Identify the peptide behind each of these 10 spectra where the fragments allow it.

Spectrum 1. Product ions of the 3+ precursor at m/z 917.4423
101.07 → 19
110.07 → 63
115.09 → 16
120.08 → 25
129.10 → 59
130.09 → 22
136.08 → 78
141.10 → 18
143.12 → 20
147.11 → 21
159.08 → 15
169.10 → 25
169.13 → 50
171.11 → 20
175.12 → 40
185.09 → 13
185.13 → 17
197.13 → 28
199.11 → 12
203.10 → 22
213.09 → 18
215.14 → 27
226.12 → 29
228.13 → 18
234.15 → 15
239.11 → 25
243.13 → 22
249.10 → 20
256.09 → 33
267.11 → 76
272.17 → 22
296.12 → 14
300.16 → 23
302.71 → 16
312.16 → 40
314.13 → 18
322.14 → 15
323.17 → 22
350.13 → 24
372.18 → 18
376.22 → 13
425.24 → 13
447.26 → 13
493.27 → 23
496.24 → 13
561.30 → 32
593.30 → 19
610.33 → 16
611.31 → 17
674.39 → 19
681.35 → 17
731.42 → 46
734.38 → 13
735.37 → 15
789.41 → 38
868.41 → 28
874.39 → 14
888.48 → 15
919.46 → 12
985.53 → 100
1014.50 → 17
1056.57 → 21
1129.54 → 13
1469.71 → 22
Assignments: y1 = 147.11, y2 = 234.15, y4 = 376.22, y5 = 447.26, y6 = 561.30, y7 = 674.39, y8 = 789.41, y9 = 888.48, y10 = 985.53, y10²⁺ = 493.27, y11 = 1056.57, b2 = 203.10, b3 = 300.16, y1-H2O = 129.10, y1-NH3 = 130.09, b2-H2O = 185.09, b6-H2O = 611.31, internal-TPD-H2O = 296.12, internal-PVD = 312.16, internal-TPD = 314.13, internal-PVDI = 425.24
Peptide call: TTPDTIS(ph)PGTSVLADSAAPVDINAAASK, 0.45 / TTPDTISPGTSVLADS(ph)AAPVDINAAASK, 0.20 / TTPDT(ph)ISPGTSVLADSAAPVDINAAASK, 0.10 / TTPDTISPGTS(ph)VLADSAAPVDINAAASK, 0.05
Positional isomers that this scan does not fully resolve.
Source protein: Dual specificity phosphatase (NCU08995, U9WH41); Measured neutral mass: 2749.305 Da

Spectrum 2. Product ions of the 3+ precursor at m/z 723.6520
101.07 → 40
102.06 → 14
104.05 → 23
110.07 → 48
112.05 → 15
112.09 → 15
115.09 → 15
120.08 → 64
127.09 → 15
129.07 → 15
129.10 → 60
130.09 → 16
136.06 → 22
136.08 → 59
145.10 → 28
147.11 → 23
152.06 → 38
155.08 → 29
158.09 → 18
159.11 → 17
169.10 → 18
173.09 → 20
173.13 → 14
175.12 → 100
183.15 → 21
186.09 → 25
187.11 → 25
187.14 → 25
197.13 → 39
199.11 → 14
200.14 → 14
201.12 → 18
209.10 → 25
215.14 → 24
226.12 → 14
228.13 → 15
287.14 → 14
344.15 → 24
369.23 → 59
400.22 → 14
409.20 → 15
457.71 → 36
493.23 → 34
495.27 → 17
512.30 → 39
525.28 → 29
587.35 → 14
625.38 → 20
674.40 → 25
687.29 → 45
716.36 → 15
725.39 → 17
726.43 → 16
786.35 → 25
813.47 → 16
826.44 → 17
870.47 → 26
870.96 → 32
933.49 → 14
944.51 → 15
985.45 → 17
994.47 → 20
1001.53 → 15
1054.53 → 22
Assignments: y1 = 175.12, y3 = 369.23, b3 = 409.20, b5 = 687.29, b5²⁺ = 344.15, b6 = 786.35, b7²⁺ = 457.71, b8 = 985.45, b8²⁺ = 493.23, y1-NH3 = 158.09, y5-H3PO4 = 525.28, y8-H3PO4 = 826.44, imm Q = 101.07, imm E = 102.06, imm M = 104.05, imm H = 110.07, imm R-NH3 = 112.09, imm Y = 136.08
Peptide call: RHDYDVQAMETSISS(ph)PPR, 0.75 / RHDYDVQAMETSIS(ph)SPPR, 0.20
Positional isomers that this scan does not fully resolve.
Source protein: von Willebrand RING finger domain-containing protein (NCU07565, Q7S1Y8); Measured neutral mass: 2167.934 Da

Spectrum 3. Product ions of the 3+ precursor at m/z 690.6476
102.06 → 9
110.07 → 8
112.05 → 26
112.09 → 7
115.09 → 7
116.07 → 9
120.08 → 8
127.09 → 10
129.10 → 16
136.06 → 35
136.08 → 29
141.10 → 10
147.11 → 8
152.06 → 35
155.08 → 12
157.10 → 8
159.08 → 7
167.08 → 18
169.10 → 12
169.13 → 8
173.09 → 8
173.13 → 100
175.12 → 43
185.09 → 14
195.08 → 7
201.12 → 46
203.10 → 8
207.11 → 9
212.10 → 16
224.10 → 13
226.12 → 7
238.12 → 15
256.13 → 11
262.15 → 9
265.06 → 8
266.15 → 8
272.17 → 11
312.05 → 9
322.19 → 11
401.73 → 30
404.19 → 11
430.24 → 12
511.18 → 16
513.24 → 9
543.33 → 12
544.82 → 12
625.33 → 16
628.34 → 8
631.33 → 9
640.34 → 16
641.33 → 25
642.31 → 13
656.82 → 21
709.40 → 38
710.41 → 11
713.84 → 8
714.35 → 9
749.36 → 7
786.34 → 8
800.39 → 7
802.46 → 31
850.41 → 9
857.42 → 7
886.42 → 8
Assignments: y1 = 175.12, y2 = 262.15, y5 = 543.33, y5²⁺ = 272.17, y7²⁺ = 404.19, b2 = 203.10, y7-H3PO4 = 709.40, b2-H2O = 185.09, imm R-NH3 = 112.09
Peptide call: TTSPASGLGGPGS(ph)IPS(ph)PAISR, 0.50 / TTS(ph)PASGLGGPGSIPS(ph)PAISR, 0.15 / TTSPAS(ph)GLGGPGSIPS(ph)PAISR, 0.15
Positional isomers that this scan does not fully resolve.
Source protein: UBA/TS-N domain-containing protein (NCU03622, Q1K7R1); Measured neutral mass: 2068.921 Da

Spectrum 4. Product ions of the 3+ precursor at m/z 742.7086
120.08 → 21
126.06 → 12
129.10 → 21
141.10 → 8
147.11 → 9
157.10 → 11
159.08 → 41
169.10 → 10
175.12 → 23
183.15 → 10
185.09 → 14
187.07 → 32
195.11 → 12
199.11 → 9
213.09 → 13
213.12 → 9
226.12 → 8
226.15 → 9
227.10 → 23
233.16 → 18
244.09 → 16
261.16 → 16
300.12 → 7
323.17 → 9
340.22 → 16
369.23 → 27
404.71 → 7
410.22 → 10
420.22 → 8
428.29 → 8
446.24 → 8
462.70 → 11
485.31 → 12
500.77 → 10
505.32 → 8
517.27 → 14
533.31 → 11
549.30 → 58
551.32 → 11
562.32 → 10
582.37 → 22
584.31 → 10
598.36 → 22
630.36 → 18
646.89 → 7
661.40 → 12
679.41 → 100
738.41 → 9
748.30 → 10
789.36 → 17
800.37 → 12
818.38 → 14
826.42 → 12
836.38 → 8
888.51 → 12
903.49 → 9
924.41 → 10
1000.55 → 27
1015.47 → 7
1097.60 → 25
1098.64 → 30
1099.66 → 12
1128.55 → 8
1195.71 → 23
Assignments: y1 = 147.11, y4 = 428.29, y5 = 485.31, y6 = 582.37, y7 = 679.41, y7²⁺ = 340.22, b2 = 187.07, b3 = 244.09, y1-H2O = 129.10, a2 = 159.08, internal-GPA = 226.12, internal-PGPA = 323.17
Peptide call: DAGSGSLPRT(ph)PTDLVPPGPALK, 0.50 / DAGSGS(ph)LPRTPTDLVPPGPALK, 0.15 / DAGSGSLPRTPT(ph)DLVPPGPALK, 0.15 / DAGS(ph)GSLPRTPTDLVPPGPALK, 0.05
Positional isomers that this scan does not fully resolve.
Source protein: CAP-Gly domain-containing protein (NCU07400, Q7S1L4); Measured neutral mass: 2225.104 Da

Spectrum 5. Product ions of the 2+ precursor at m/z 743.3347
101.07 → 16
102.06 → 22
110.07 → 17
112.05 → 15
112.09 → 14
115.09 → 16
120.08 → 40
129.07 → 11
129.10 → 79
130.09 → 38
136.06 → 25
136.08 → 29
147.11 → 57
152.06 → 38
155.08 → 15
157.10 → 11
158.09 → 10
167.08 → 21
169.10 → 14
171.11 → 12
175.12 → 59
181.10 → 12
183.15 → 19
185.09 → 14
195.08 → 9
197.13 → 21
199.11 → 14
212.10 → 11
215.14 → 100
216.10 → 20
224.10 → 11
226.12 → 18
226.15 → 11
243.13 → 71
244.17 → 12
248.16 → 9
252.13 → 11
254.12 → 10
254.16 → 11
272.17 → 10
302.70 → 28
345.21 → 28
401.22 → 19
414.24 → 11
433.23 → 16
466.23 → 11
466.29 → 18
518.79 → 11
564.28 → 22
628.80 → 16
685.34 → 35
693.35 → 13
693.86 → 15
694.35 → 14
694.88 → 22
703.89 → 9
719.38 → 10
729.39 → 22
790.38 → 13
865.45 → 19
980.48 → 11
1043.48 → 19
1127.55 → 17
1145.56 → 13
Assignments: y1 = 147.11, y2 = 248.16, y3 = 345.21, b2 = 243.13, y1-H2O = 129.10, y1-NH3 = 130.09, y4-H3PO4 = 414.24, y10-H3PO4 = 1145.56, b9-H3PO4 = 1043.48, a2 = 215.14, imm E = 102.06, imm R-NH3 = 112.09, imm F = 120.08
Peptide call: IEFDERPSS(ph)PTK, 0.75 / IEFDERPS(ph)SPTK, 0.25
Positional isomers that this scan does not fully resolve.
Source protein: Uncharacterized protein (NCU01729, V5IN99); Measured neutral mass: 1484.655 Da

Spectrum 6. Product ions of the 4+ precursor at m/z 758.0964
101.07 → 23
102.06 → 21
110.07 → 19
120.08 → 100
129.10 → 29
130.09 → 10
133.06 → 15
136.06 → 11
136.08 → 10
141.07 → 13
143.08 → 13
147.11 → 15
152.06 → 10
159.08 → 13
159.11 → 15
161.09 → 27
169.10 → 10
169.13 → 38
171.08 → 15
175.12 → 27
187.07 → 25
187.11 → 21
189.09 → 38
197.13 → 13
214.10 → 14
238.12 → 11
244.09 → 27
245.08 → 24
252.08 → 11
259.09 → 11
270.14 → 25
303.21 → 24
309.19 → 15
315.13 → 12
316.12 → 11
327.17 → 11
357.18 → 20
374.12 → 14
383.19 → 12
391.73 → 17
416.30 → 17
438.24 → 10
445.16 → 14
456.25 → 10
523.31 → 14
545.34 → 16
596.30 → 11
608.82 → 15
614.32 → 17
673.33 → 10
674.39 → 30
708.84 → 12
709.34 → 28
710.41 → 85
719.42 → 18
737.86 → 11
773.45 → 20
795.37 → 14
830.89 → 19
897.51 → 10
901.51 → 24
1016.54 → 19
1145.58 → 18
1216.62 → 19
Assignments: y1 = 147.11, y2 = 303.21, y3 = 416.30, y4 = 545.34, y5 = 674.39, y6 = 773.45, y7 = 901.51, y8 = 1016.54, y9 = 1145.58, y10 = 1216.62, y10²⁺ = 608.82, y11²⁺ = 673.33, y12²⁺ = 737.86, y13²⁺ = 795.37, y14²⁺ = 830.89, b2 = 189.09, y1-H2O = 129.10, y1-NH3 = 130.09, b2-H2O = 171.08, b3-H2O = 270.14, b4-H2O = 357.18, b5-H2O = 456.25, b7-H3PO4 = 614.32, a2 = 161.09, internal-AD-CO = 159.08, internal-SV-CO = 159.11, internal-SV-H2O = 169.10, internal-PV-CO = 169.13, internal-AD = 187.07, internal-SV = 187.11, internal-PV = 197.13, internal-DQ = 244.09, internal-DE = 245.08, internal-EE = 259.09, internal-ADQ = 315.13, internal-ADE = 316.12, internal-DEE = 374.12, internal-PVAD = 383.19, internal-ADEE = 445.16, imm Q = 101.07, imm E = 102.06, imm F = 120.08
Peptide call: TSVSVGT(ph)PVADQFADEEAEDQVEELRK, 0.75 / TSVS(ph)VGTPVADQFADEEAEDQVEELRK, 0.20
Positional isomers that this scan does not fully resolve.
Source protein: Orotidine 5'-phosphate decarboxylase (pyr-4, P05035); Measured neutral mass: 3028.356 Da

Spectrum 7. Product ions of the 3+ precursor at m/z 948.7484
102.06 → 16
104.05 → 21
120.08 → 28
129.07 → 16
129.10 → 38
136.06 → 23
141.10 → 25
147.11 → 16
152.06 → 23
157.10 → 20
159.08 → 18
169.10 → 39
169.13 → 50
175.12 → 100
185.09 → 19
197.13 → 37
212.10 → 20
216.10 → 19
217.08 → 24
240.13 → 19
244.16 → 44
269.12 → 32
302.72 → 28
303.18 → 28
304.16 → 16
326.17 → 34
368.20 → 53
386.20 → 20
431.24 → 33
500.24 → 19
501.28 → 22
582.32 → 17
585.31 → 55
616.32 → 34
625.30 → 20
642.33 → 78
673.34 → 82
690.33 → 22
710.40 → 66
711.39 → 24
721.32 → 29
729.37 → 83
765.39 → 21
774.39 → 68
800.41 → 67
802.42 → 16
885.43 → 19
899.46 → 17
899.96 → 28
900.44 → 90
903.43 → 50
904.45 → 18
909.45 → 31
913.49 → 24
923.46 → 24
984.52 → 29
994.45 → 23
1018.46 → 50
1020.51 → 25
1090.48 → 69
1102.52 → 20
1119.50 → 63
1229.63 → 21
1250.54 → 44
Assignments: y1 = 175.12, y2 = 303.18, y3 = 431.24, y5 = 616.32, y6 = 673.34, y7 = 774.39, y8 = 903.43, y9 = 1018.46, y10 = 1119.50, y11 = 1250.54, b2 = 157.10, b5 = 386.20, b7 = 582.32, b10 = 885.43, b5-H2O = 368.20, a2 = 129.10, internal-TGG = 216.10, internal-PVTSD = 500.24, imm E = 102.06, imm M = 104.05
Peptide call: VGAGTPVTSDAVS(ph)DASVMTDETGGQQQR, 0.35 / VGAGTPVTSDAVSDAS(ph)VMTDETGGQQQR, 0.35 / VGAGTPVTS(ph)DAVSDASVMTDETGGQQQR, 0.15 / VGAGTPVT(ph)SDAVSDASVMTDETGGQQQR, 0.10
Positional isomers that this scan does not fully resolve.
Source protein: Uncharacterized protein (NCU01910, Q7SH96); Measured neutral mass: 2843.223 Da

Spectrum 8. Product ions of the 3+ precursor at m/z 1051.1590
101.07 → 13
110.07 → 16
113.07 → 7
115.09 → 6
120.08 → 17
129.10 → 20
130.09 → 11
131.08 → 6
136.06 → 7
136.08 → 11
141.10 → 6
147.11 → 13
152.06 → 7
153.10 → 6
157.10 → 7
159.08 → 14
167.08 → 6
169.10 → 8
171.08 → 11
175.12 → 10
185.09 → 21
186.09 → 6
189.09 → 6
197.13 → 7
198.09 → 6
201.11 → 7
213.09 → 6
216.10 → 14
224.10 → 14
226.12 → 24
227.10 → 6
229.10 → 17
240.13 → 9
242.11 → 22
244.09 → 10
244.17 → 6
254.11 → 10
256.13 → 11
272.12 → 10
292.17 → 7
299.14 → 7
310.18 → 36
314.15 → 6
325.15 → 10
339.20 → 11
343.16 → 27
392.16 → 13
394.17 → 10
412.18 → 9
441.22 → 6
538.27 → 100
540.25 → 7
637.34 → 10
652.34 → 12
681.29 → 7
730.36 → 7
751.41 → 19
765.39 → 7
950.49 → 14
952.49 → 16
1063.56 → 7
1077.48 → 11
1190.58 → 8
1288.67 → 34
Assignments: y1 = 147.11, y2 = 310.18, y3 = 441.22, y4 = 538.27, y5 = 637.34, y6 = 765.39, y8 = 950.49, y9 = 1063.56, y11 = 1288.67, b2 = 159.08, y1-H2O = 129.10, y1-NH3 = 130.09, y2-H2O = 292.17, b3-H2O = 242.11, b4-H2O = 343.16, a2 = 131.08, internal-ST-H2O = 171.08, internal-GQ = 186.09, internal-ST = 189.09, internal-VP = 197.13, internal-SQ-H2O = 198.09, internal-PM-CO = 201.11, internal-SQ = 216.10, internal-PQ = 226.12, internal-PM = 229.10, internal-GQQ = 314.15, internal-IPQ = 339.20, internal-PMY = 392.16, internal-PQIGQQ = 652.34, imm Q = 101.07, imm H = 110.07, imm Y = 136.08
Peptide call: ASTTSQLS(ph)VDLEDEHGIPQIGQQVPMYK, 0.45 / AST(ph)TSQLSVDLEDEHGIPQIGQQVPMYK, 0.15 / ASTTS(ph)QLSVDLEDEHGIPQIGQQVPMYK, 0.15 / ASTT(ph)SQLSVDLEDEHGIPQIGQQVPMYK, 0.10
Positional isomers that this scan does not fully resolve.
Source protein: Altered inheritance of mitochondria protein 21 (NCU04757, Q7S696); Measured neutral mass: 3150.455 Da

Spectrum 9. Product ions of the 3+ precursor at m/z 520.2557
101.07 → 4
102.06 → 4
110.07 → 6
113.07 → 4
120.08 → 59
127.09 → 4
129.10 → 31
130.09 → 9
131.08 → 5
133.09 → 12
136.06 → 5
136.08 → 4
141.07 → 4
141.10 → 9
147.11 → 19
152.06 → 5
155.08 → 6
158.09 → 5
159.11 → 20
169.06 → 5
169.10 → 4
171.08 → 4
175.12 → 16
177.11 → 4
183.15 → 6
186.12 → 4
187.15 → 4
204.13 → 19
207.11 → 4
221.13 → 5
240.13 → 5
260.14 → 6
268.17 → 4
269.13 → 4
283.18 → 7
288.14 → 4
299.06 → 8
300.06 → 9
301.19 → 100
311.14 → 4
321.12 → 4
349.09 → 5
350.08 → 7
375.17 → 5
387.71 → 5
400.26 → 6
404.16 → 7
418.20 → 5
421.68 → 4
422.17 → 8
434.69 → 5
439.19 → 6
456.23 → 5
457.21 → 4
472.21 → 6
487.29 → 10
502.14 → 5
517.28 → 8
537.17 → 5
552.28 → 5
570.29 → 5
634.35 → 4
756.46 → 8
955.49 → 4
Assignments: y1 = 147.11, y2 = 204.13, y3 = 301.19, y4 = 400.26, y5 = 487.29, y6 = 634.35, y1-H2O = 129.10, y1-NH3 = 130.09, y2-H2O = 186.12, y3-H2O = 283.18, y8-H2O²⁺ = 387.71, b2-NH3 = 169.06, b3-H3PO4 = 269.13, b3-H2O = 349.09, b3-NH3 = 350.08, b5-H3PO4 = 457.21, b5-H2O = 537.17, b6-H3PO4 = 570.29, a1 = 101.07, a2 = 158.09, internal-PG-CO = 127.09, internal-PG = 155.08, imm F = 120.08
Peptide call: QGT(ph)STLVGTFSVPGK, 0.70 / QGTS(ph)TLVGTFSVPGK, 0.15 / QGTST(ph)LVGTFSVPGK, 0.05 / QGTSTLVGT(ph)FSVPGK, 0.05
Positional isomers that this scan does not fully resolve.
Source protein: Transmembrane protein (NCU03263, Q7SEG5); Measured neutral mass: 1557.745 Da

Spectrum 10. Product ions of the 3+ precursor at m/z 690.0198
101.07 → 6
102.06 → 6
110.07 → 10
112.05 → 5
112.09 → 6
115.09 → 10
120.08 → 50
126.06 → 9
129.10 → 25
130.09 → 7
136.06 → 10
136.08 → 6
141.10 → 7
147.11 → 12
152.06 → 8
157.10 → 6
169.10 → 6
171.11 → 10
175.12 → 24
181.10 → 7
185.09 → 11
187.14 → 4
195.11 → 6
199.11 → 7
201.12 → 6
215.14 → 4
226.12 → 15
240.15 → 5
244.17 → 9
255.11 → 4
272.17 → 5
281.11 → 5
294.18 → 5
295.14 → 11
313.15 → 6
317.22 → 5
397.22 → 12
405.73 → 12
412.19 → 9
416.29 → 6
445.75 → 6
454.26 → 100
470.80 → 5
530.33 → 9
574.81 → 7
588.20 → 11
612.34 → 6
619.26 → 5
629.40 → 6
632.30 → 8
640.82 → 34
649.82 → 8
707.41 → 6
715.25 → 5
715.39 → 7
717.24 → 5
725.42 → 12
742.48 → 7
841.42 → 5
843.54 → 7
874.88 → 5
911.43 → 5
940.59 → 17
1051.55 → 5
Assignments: y1 = 147.11, b2 = 185.09, b7 = 612.34, b8 = 725.42, y1-H2O = 129.10, y1-NH3 = 130.09, y8-H3PO4 = 841.42, y10-H3PO4 = 1051.55, y11-H3PO4²⁺ = 574.81, b8-H2O = 707.41, a2 = 157.10, imm Q = 101.07
Peptide call: SPGSLIGLPPPLGS(ph)PQQNTK, 0.85
Source protein: ADP-ribosylation factor GTPase-activating protein (NCU02830, Q7SCI6); Measured neutral mass: 2067.038 Da; Stretches of unproven order: S1-P2, G3-G7, P9-T19

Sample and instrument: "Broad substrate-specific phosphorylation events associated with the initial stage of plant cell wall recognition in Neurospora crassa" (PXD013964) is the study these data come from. Source species: Neurospora crassa. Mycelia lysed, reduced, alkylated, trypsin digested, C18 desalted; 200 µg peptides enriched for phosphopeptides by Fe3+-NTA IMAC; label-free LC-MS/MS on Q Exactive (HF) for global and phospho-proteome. Peptides were generated by digestion with trypsin.